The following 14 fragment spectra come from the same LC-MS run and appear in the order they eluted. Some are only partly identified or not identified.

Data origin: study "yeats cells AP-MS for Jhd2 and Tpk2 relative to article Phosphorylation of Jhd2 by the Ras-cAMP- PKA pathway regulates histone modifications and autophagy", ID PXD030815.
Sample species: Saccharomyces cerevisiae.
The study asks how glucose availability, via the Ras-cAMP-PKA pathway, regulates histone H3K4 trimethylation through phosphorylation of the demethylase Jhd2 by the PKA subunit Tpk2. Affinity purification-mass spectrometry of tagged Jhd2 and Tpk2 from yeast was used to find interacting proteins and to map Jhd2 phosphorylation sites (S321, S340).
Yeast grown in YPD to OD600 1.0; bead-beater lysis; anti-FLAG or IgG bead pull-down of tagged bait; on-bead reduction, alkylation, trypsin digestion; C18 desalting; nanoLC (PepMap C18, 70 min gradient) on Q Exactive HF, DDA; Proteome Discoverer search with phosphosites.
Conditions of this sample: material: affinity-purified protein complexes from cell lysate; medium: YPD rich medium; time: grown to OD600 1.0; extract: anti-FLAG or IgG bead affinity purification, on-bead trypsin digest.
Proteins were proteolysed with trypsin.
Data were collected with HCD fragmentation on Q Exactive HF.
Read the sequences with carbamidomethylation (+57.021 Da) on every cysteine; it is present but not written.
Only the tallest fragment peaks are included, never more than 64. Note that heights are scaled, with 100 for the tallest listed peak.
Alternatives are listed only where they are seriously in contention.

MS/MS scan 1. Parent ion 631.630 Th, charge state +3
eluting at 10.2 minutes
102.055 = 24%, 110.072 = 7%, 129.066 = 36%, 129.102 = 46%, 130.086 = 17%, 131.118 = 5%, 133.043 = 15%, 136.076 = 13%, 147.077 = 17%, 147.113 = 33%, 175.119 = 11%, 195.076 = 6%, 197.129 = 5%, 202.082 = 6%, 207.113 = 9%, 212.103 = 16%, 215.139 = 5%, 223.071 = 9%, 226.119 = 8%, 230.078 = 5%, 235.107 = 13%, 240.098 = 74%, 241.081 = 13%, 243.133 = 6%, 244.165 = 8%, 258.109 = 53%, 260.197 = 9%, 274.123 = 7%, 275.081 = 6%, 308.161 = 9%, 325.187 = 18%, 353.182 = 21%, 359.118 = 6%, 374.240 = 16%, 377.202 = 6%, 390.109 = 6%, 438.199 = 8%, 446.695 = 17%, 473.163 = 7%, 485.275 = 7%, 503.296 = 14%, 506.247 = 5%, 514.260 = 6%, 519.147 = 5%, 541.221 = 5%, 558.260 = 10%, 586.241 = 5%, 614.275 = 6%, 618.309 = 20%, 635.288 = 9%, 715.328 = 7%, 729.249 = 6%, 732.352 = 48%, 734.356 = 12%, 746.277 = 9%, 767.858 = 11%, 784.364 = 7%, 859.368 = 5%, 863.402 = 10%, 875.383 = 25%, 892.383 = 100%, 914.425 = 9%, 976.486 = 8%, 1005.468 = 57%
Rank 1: DNKGEDKELEVEETEK isolated at M+1
Certainty: 0.90
Mods: none; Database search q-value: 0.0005; Protein: Uncharacterized protein YFR016C (YFR016C, P43597); Taxon: Saccharomyces cerevisiae
Assignments:
102.055	imm. E
129.102	y1-H2O
130.086	y1-NH3
147.113	y1
202.082	a2
230.078	b2
377.202	y3
506.247	y4
635.288	y5
734.356	y6
767.858	y13++
863.402	y7
976.486	y8

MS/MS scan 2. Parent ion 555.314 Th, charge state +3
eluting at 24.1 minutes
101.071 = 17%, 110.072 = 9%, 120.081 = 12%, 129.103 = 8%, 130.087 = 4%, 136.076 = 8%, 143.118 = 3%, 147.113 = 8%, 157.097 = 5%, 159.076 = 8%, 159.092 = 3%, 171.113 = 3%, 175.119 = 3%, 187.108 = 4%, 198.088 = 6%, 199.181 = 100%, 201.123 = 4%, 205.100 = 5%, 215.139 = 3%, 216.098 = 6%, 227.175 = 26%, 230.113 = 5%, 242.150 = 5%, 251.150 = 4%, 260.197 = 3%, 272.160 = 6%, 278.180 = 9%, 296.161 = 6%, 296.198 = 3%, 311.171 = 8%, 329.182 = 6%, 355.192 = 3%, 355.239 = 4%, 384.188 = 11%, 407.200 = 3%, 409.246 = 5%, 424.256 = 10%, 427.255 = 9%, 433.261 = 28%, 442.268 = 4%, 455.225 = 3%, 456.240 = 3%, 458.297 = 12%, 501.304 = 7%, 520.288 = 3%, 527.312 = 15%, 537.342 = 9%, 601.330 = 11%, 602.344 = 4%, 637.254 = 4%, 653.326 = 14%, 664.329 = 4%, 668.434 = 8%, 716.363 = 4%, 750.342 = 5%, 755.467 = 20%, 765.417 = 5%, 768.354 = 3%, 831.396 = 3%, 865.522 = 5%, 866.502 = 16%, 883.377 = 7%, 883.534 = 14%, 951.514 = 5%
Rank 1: TGLITGAVSVYTPEKK
Certainty: 0.90
Mods: none; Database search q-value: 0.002; Protein: ATP-dependent 6-phosphofructokinase subunit alpha (PFK1, P16861); Taxon: Saccharomyces cerevisiae
Assignments:
129.103	y1-H2O
130.087	y1-NH3
136.076	imm. Y
147.113	y1
159.076	b2
242.150	y4-H2O++
272.160	b3
501.304	y4
602.344	y5
765.417	y6
951.514	y8

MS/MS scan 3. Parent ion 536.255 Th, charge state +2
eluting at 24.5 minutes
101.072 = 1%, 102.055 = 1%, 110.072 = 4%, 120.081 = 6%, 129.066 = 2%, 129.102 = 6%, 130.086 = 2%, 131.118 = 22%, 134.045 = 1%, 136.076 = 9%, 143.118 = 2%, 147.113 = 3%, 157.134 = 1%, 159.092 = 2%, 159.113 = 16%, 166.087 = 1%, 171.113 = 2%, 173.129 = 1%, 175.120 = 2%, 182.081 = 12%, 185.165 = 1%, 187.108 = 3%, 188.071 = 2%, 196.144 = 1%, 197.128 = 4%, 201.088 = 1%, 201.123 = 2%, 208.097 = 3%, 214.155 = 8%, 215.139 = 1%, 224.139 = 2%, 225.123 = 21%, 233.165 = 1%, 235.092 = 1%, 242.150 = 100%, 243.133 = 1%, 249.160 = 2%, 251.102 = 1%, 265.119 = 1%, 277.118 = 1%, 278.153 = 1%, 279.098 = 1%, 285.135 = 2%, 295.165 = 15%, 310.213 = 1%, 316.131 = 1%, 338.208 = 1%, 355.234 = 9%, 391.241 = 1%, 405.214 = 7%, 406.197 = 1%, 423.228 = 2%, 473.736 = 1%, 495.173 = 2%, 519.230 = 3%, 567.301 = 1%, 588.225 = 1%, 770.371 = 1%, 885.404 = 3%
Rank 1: SVDYTDIMK
Certainty: 0.75
Assignments:
129.102	y1-H2O
130.086	y1-NH3
136.076	imm. Y
147.113	y1
159.113	a2
187.108	b2
278.153	y2
391.241	y3
770.371	y6
885.404	y7

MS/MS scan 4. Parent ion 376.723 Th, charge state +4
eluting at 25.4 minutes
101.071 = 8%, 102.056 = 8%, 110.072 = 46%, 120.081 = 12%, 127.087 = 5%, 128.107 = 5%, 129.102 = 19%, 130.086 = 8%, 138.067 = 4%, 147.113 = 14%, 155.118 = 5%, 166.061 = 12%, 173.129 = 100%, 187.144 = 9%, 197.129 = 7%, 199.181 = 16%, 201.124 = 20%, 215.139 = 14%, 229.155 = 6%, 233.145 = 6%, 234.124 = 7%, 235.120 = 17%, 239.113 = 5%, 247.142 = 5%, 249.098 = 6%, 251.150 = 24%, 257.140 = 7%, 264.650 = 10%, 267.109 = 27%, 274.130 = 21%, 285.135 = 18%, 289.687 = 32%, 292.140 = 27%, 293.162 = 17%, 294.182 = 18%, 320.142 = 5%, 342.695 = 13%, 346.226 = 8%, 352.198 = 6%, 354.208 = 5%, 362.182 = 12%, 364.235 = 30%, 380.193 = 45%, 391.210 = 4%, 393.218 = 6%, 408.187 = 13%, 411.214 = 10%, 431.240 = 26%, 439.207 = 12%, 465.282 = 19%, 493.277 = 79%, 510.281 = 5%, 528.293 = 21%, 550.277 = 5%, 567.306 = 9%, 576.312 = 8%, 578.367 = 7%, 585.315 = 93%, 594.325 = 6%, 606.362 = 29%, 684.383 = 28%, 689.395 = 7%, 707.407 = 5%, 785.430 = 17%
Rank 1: LIHEIITVGPHFK
Certainty: 0.95
Mods: none; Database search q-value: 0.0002
Assignments:
102.056	imm. E
110.072	imm. H
120.081	imm. F
129.102	y1-H2O
130.086	y1-NH3
147.113	y1
173.129	int(TV-CO)
187.144	int(IT-CO)
197.129	int(IT-H2O)
199.181	a2
201.124	int(TV)
215.139	int(IT)
235.120	int(PH)
239.113	int(HE-CO)
247.142	b4++
249.098	int(HE-H2O)
251.150	int(IH)
257.140	int(HF-CO)
264.650	y4++
267.109	int(HE)
285.135	int(HF)
292.140	int(GPH)
293.162	y5++
294.182	y2
342.695	y6++
346.226	b3-H2O
362.182	int(IHE-H2O)
364.235	b3
380.193	int(IHE)
391.210	int(VGPH)
393.218	y7++
431.240	y3
439.207	int(GPHF)
465.282	a4
493.277	b4
510.281	y4-H2O
528.293	y4
578.367	a5
585.315	y5
606.362	b5
684.383	y6
785.430	y7

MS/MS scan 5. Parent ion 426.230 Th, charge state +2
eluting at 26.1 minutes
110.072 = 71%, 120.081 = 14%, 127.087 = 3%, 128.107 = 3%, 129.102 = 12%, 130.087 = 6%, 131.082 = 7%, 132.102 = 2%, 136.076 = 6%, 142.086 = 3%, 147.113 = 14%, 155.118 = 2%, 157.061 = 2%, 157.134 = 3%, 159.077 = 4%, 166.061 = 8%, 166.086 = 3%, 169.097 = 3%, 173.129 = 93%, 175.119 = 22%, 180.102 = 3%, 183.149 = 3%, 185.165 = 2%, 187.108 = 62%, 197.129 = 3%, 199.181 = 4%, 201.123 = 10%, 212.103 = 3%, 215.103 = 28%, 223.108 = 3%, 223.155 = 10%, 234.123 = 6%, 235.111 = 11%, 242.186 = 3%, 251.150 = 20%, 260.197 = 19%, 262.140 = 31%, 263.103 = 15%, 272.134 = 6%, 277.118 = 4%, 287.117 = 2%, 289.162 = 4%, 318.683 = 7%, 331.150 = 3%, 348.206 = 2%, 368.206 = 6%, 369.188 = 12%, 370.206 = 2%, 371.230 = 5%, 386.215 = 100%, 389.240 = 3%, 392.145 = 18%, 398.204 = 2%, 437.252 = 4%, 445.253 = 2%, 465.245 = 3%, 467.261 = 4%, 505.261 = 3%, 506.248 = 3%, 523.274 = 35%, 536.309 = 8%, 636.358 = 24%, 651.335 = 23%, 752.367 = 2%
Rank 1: SLDFELK
Certainty: 0.90
Mods: none; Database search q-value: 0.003; Protein: Nuclear cap-binding protein complex subunit 1 (STO1, P34160); Taxon: Saccharomyces cerevisiae
Assignments:
120.081	imm. F
129.102	y1-H2O
130.087	y1-NH3
147.113	y1
173.129	a2
201.123	b2
242.186	y2-H2O
260.197	y2
371.230	y3-H2O
389.240	y3
392.145	int(DFE)
536.309	y4
651.335	y5

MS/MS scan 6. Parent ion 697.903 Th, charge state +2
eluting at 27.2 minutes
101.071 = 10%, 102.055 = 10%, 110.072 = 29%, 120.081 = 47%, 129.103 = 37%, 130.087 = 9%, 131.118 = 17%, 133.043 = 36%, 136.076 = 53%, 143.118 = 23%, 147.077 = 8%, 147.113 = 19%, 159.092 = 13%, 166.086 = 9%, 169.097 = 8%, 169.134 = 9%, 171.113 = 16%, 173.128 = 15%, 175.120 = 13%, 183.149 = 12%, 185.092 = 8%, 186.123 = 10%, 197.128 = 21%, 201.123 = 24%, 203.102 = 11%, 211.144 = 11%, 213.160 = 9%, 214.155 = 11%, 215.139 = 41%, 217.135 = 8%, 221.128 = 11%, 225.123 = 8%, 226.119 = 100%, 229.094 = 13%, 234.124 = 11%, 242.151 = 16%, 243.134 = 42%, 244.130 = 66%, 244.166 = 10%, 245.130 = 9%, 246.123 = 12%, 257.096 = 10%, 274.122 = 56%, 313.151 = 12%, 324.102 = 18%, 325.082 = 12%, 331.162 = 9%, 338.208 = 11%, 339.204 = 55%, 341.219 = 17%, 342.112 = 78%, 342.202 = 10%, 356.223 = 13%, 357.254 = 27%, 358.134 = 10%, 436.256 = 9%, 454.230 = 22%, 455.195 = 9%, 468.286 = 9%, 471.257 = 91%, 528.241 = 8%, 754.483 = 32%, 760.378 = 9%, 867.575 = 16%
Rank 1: AVNNEIGVIQPIK
Certainty: 0.70
Assignments:
101.071	imm. Q
102.055	imm. E
129.103	y1-H2O
130.087	y1-NH3
143.118	a2
147.113	y1
171.113	b2
357.254	y3
468.286	y4-NH3
528.241	b5
754.483	y7
867.575	y8

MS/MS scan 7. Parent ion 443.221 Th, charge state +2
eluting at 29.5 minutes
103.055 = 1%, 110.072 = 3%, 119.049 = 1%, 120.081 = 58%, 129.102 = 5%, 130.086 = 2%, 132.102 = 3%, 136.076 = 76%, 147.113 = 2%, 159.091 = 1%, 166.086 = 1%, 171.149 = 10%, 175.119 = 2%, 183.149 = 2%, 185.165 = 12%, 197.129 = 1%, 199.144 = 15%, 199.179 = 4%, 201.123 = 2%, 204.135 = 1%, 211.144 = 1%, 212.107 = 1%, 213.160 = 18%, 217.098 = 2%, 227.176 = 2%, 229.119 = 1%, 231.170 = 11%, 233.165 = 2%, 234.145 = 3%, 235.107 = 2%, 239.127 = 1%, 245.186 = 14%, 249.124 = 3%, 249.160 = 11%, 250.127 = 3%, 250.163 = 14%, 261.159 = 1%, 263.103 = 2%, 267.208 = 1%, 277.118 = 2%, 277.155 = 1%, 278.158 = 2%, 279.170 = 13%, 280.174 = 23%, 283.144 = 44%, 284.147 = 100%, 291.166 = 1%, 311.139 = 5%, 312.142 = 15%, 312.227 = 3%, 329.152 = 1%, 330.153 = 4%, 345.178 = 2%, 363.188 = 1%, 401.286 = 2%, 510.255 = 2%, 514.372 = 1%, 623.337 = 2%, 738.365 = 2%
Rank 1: FDLFESK
Certainty: 0.90
Mods: none; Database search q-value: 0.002
Assignments:
120.081	imm. F
129.102	y1-H2O
130.086	y1-NH3
147.113	y1
234.145	y2
235.107	a2
263.103	b2
345.178	y3-H2O
363.188	y3
510.255	y4
623.337	y5
738.365	y6

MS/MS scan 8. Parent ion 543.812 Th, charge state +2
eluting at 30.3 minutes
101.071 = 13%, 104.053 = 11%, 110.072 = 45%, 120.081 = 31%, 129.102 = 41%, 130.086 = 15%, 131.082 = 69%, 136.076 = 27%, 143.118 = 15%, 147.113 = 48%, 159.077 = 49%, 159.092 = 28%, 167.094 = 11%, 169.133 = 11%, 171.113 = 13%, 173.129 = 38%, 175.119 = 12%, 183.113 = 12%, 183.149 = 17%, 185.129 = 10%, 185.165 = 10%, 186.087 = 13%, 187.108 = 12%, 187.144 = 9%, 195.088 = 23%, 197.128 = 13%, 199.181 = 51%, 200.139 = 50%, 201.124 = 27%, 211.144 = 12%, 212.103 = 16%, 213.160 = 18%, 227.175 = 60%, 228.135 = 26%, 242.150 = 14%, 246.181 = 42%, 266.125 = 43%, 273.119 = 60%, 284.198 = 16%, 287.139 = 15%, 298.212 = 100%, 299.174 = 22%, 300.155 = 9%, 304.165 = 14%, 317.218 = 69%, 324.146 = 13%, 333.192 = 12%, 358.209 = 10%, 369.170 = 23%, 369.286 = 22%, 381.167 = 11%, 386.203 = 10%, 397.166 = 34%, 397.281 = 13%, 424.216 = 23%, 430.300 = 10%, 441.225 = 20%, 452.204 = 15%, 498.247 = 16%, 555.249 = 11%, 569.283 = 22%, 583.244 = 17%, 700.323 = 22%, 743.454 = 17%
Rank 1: no confident match

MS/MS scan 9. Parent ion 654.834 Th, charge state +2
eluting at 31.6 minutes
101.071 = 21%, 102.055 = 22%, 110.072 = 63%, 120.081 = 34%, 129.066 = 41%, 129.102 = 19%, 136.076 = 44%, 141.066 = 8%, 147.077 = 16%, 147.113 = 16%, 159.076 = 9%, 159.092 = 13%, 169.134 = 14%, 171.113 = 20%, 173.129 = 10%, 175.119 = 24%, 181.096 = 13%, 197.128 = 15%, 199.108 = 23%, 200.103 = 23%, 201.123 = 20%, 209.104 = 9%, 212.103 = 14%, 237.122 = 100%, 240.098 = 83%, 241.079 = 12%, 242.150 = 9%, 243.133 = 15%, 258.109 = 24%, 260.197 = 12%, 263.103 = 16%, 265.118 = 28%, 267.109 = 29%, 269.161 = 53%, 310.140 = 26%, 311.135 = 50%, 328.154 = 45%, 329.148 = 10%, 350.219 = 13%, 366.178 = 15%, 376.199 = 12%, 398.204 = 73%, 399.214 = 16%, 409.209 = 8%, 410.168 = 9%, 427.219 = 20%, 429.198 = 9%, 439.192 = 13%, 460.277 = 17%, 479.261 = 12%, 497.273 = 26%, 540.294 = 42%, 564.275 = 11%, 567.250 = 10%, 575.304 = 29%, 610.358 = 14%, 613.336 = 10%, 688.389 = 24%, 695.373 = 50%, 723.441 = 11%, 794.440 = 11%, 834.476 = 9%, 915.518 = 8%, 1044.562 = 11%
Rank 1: TYENILN(deam)AELK
Certainty: 0.85
Mods: deamidation on N7; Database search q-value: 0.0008; Protein: cAMP-dependent protein kinase type 3 (TPK3, P05986); Taxon: Saccharomyces cerevisiae
Assignments:
102.055	imm. E
129.102	y1-H2O
136.076	imm. Y
147.113	y1
237.122	a2
260.197	y2
265.118	b2
460.277	y4
575.304	y5
688.389	y6
915.518	y8
1044.562	y9

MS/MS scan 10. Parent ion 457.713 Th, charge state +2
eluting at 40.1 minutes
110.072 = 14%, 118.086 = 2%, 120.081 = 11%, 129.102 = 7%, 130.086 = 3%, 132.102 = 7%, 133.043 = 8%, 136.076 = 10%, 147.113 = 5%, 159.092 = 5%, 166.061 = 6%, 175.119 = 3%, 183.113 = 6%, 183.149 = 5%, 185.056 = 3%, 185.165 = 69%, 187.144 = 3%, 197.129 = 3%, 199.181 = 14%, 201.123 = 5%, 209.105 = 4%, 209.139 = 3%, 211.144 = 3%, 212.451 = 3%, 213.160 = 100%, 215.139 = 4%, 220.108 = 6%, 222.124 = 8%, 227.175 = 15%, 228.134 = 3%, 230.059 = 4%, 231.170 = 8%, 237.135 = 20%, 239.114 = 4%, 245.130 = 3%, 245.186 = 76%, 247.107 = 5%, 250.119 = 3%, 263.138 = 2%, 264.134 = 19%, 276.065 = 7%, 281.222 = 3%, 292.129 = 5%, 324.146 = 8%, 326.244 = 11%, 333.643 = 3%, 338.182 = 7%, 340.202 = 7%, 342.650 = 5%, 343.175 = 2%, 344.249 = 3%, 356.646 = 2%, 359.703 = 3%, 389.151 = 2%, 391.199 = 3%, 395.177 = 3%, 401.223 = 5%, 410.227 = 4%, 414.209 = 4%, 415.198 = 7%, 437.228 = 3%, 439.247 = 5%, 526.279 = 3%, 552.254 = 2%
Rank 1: CDIWHAL
Certainty: 0.45
Assignments:
110.072	imm. H
132.102	y1
133.043	a1
159.092	imm. W
276.065	b2
340.202	y3
356.646	b5++
389.151	b3
526.279	y4

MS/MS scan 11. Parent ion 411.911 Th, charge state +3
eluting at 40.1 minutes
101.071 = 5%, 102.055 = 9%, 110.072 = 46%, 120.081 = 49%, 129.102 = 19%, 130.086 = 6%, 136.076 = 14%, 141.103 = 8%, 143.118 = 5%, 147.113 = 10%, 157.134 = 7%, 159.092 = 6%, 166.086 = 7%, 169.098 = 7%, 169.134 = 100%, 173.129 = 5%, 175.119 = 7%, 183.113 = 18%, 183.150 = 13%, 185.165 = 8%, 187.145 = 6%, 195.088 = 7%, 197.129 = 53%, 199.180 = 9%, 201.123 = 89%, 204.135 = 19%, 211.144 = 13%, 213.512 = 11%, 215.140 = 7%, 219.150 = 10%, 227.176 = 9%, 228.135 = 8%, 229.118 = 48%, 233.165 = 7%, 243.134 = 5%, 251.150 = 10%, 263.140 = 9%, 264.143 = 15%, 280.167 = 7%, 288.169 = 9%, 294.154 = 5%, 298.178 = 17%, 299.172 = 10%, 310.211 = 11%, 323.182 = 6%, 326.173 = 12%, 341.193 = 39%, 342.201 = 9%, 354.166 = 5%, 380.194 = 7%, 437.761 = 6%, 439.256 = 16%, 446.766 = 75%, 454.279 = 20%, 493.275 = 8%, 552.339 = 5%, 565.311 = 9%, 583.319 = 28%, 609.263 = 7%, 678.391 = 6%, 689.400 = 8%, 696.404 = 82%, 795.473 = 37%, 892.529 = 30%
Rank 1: IDLPVLELHGK
Certainty: 0.99
Mods: none; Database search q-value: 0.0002; Protein: ATP-dependent RNA helicase HAS1 (HAS1, Q03532); Taxon: Saccharomyces cerevisiae
Assignments:
102.055	imm. E
110.072	imm. H
129.102	y1-H2O
130.086	y1-NH3
147.113	y1
169.134	int(PV-CO)
183.150	int(LP-CO)
195.088	int(HG)
197.129	int(PV)
201.123	a2
204.135	y2
211.144	int(LP)
215.140	int(LE-CO)
229.118	b2
243.134	int(LE)
251.150	int(LH)
298.178	y8+++
310.211	int(LPV)
323.182	y3-H2O
326.173	int(DLP)
341.193	y3
342.201	b3
380.194	int(ELH)
437.761	y8-H2O++
439.256	b4
446.766	y8++
454.279	y4
493.275	int(LELH)
552.339	int(PVLEL)
565.311	y5-H2O
583.319	y5
678.391	y6-H2O
689.400	int(PVLELH)
696.404	y6
795.473	y7
892.529	y8

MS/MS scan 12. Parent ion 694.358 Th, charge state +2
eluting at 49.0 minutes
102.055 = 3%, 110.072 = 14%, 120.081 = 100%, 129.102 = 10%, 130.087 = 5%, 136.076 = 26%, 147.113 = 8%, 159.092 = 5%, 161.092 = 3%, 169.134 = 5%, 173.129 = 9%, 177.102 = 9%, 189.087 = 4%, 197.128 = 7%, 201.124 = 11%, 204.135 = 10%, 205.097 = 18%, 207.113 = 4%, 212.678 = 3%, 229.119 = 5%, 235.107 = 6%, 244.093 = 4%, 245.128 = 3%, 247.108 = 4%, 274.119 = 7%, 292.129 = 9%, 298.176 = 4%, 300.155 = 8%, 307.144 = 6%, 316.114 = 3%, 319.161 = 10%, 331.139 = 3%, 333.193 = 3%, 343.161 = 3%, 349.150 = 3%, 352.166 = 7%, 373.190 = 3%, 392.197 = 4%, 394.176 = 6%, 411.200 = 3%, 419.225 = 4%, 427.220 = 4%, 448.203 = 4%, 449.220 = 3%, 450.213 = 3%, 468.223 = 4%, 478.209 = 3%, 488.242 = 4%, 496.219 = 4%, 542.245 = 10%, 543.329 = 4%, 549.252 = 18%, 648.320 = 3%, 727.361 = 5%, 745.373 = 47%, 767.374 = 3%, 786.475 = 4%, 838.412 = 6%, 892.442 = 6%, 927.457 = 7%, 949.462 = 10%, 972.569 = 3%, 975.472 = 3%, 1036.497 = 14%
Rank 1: LADLHAFLDNMK
Certainty: 0.65
Assignments:
110.072	imm. H
120.081	imm. F
129.102	y1-H2O
130.087	y1-NH3
147.113	y1
300.155	b3
343.161	int(LDN)
392.197	y3
411.200	y7-NH3++
488.242	y8++
767.374	y6
838.412	y7
975.472	y8

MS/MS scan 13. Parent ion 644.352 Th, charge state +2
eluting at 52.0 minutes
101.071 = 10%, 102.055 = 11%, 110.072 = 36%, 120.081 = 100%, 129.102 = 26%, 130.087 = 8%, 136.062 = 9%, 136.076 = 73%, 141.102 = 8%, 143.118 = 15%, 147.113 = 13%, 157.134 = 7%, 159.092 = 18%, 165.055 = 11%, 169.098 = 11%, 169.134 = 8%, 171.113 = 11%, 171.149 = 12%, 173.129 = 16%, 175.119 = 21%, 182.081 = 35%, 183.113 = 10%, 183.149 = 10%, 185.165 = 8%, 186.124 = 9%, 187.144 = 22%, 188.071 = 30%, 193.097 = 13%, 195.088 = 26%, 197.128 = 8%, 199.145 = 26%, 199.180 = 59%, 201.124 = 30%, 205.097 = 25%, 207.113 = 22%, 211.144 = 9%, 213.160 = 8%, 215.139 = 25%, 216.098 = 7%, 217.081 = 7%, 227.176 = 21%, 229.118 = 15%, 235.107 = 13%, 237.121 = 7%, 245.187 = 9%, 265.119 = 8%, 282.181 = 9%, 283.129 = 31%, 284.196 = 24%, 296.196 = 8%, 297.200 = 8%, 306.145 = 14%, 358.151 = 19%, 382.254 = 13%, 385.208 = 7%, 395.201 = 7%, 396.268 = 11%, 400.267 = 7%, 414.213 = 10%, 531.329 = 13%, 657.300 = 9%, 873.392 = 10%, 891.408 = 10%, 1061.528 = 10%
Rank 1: IIGLVDIGHSTY
Certainty: 0.75
Assignments:
110.072	imm. H
136.076	imm. Y
182.081	y1
199.180	a2
227.176	b2
265.119	y2-H2O
283.129	y2
284.196	b3
385.208	int(GLVD)
395.201	int(IGHS)
1061.528	y10

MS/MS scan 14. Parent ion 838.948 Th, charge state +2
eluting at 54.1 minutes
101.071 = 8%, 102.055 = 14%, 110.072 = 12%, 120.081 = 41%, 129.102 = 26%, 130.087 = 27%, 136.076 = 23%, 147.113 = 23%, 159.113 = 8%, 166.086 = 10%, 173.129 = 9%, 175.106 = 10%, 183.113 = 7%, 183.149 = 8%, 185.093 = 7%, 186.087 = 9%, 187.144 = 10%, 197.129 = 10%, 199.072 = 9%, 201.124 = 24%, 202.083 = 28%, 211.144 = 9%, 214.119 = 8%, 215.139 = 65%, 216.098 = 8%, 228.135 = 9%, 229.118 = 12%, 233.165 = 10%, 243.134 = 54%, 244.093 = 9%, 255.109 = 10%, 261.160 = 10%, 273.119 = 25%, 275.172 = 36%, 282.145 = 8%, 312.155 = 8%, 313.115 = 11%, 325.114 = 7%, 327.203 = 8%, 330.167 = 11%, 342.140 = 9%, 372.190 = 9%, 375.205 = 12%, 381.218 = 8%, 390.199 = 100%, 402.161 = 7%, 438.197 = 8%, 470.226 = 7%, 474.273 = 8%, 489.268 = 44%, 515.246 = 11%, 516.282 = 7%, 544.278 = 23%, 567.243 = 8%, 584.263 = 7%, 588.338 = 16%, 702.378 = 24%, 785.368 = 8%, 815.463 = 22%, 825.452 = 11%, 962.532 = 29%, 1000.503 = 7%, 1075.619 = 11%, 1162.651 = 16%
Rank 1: LESNASLFLNVVN(deam)GAK
Certainty: 0.99
Mods: deamidation on N13; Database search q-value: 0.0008; Protein: Pentafunctional AROM polypeptide (ARO1, P08566); Taxon: Saccharomyces cerevisiae
Assignments:
102.055	imm. E
120.081	imm. F
129.102	y1-H2O
130.087	y1-NH3
147.113	y1
186.087	int(NA)
201.124	y2-NH3
202.083	int(SN)
214.119	int(NV)
215.139	a2
228.135	int(LN)
233.165	int(LF-CO)
243.134	b2
244.093	int(N(deam)GA)
255.109	int(SNA-H2O)
261.160	int(LF)
273.119	int(SNA)
275.172	y3
312.155	b3-H2O
327.203	int(LNV)
330.167	b3
372.190	y4-H2O
375.205	int(FLN)
390.199	y4
402.161	int(ESNA)
474.273	int(FLNV)
489.268	y5
515.246	b5
584.263	b6-H2O
588.338	y6
702.378	y7
815.463	y8
962.532	y9
1075.619	y10
1162.651	y11